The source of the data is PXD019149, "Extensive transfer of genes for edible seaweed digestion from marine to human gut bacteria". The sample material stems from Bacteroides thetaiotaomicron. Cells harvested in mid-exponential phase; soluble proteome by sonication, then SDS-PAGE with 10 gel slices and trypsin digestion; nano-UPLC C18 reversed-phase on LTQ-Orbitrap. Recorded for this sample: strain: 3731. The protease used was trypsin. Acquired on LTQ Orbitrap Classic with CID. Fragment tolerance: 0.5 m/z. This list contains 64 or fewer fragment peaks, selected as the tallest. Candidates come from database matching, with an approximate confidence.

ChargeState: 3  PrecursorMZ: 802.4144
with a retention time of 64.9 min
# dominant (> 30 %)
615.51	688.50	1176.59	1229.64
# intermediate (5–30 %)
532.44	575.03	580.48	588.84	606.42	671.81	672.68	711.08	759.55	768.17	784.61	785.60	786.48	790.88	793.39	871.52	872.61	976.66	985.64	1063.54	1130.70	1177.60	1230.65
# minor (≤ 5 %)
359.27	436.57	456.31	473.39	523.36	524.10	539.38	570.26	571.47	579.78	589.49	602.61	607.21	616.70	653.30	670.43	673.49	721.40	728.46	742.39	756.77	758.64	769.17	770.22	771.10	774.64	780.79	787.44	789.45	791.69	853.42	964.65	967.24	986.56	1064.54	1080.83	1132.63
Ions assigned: y3 +IAR (359.27) | y4 +N (473.39) | y8 (871.52) | y9 +N (985.64) | y10 +F (1132.63) | y11 +P (1229.64) | y11(2+) (615.51) | y12(2+) +L (671.81) | b9 (1063.54) | b10 +L (1176.59) | b10(2+) (588.84) | b12(2+) +PF (711.08) | b13(2+) +N (768.17) | y4-NH3 (456.31) | y8 isotope (872.61) | y9 isotope (986.56) | b9 isotope (1064.54) | b10 isotope (1177.60) | y11 isotope (1230.65)
Peptide candidates:
1) LDHQNLNEVLPFNPTAENIAR (prob. 0.99)
Mods: none
Formula: C105H165N31O34
Share of listed intensity explained: 46%
Bond coverage: 7 of 20
Measured neutral mass: 2404.221 Da
Order not fixed by the main ion series: L1-V9, P14-E17, I19-R21